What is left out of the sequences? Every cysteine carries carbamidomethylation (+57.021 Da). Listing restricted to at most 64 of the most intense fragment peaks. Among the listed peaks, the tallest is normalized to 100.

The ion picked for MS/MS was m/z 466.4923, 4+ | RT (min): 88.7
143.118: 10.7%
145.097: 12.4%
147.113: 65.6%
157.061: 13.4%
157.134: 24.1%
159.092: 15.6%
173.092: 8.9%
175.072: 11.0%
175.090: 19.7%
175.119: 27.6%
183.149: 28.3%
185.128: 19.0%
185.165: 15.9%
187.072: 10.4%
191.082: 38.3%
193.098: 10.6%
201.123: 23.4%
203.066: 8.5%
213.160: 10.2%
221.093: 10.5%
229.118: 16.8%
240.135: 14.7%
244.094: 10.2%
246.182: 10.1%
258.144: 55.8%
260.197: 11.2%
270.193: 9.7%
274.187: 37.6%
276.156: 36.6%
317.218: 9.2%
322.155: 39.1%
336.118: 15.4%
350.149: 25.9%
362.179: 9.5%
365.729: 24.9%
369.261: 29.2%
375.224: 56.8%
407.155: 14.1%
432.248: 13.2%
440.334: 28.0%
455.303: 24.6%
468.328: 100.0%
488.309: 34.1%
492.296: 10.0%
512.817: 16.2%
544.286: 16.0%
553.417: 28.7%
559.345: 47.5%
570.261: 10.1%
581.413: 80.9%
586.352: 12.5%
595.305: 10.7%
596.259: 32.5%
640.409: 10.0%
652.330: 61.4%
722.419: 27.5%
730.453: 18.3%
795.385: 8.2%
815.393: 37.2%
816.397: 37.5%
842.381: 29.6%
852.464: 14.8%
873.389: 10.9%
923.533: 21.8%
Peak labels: 147.113 = y1 +K, 276.156 = y2 +E, 375.224 = y3 +V, 488.309 = y4 +L, 559.345 = y5 +A, 350.149 = b2 +YW, 873.389 = b6, 596.259 = b9²⁺ +FNG, 258.144 = y2-H2O, 322.155 = a2, 159.092 = immonium W
Best match: YWKEEHFNGIALVEK (confidence 99%)
Mods: none
Calculated mass: 1861.9363 Da
Bond coverage: 8 of 14
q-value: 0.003
Protein's organism: Rattus norvegicus

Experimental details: Sampled organism(s): Rattus norvegicus. The sample: strain: Sprague-Dawley; material: liver; treatment: none (standard diet alone); dose: 0 mg/kg body weight; medium: standard diet; time: 12 weeks. Peptides were generated by digestion with trypsin. Run on Q Exactive, fragmented with HCD.